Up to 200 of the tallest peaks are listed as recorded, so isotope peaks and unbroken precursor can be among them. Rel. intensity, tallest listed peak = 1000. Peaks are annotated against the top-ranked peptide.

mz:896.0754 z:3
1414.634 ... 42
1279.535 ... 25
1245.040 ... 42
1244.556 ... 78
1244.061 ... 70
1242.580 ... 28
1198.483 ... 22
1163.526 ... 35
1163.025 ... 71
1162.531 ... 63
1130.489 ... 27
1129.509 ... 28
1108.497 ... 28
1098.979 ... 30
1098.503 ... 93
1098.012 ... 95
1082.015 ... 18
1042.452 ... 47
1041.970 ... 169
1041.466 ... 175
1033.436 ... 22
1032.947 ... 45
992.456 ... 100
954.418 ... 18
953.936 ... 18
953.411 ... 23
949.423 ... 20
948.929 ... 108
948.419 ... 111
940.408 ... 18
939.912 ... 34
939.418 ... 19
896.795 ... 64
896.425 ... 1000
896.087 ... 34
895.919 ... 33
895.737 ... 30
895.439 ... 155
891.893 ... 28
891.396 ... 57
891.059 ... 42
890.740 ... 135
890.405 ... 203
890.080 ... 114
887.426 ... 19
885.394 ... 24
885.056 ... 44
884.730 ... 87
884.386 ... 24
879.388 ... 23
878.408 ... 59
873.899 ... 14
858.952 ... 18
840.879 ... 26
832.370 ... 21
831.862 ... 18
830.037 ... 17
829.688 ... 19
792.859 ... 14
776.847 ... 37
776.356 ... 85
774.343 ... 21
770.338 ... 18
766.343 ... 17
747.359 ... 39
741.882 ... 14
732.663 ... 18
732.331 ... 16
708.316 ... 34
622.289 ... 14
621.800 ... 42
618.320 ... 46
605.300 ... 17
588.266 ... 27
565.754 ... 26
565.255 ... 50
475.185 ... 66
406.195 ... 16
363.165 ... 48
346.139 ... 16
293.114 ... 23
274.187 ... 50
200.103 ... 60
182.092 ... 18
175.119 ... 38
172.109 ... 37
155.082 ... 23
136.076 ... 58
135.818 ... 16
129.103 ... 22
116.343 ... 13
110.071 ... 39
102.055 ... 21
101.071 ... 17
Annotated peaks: 101.071 -> a1; 102.055 -> imm E; 110.071 -> imm H; 136.076 -> imm Y; 172.109 -> a2; 175.119 -> y1; 182.092 -> b2-H2O; 200.103 -> b2; 274.187 -> y2; 293.114 -> int YE; 346.139 -> b3-NH3; 363.165 -> b3; 406.195 -> int YEL; 475.185 -> b4-NH3; 565.255 -> y10++; 565.754 -> y10++ iso1; 588.266 -> b5-NH3; 605.300 -> b5; 618.320 -> y6; 621.800 -> y11++; 747.359 -> y7; 770.338 -> b13-H2O++; 774.343 -> b6-NH3; 776.356 -> y14++; 831.862 -> y15-H2O++; 832.370 -> y15-NH3++; 840.879 -> y15++; 878.408 -> y8; 890.080 -> precursor-H2O+++; 890.405 -> precursor-NH3+++; 890.740 -> precursor-NH3+++ iso1; 939.418 -> y17-H2O++; 939.912 -> y17-NH3++; 940.408 -> y17-NH3++ iso1; 948.419 -> y17++; 948.929 -> y17++ iso1; 949.423 -> y17++ iso2; 992.456 -> y9; 1032.947 -> y18-NH3++; 1041.466 -> y18++; 1041.970 -> y18++ iso1; 1098.012 -> y19++; 1129.509 -> y10; 1162.531 -> y20++; 1163.025 -> y20++ iso1; 1163.526 -> y20++ iso2; 1198.483 -> b21-NH3++; 1242.580 -> y11; 1244.061 -> y21++; 1244.556 -> y21++ iso1; 1414.634 -> y13
Rank 1: QAYELWNTEHGDLHNMESGAEVR, 99%
Modified residues: none
Elemental formula: C114H168N34O40S
Theoretical neutral mass: 2685.1878 Da
Mass error: +6.2 ppm
Matched intensity: 54%
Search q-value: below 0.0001
Protein's organism: Acididesulfobacillus acetoxydans
Residues the ladder does not order: Q1-A2, N7-T8, G11-D12, S18-E21

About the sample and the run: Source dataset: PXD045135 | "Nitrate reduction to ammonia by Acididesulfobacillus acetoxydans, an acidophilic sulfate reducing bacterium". Organism of origin: Acididesulfobacillus acetoxydans. The sample: strain: DSM 29876; material: cells; medium: anoxic basal medium with glycerol and yeast extract; time: mid-exponential phase; treatment: nitrate as electron acceptor (20 mM nitrate). Cleavage enzyme: trypsin. Spectra were recorded on Orbitrap Exploris 480 using HCD fragmentation.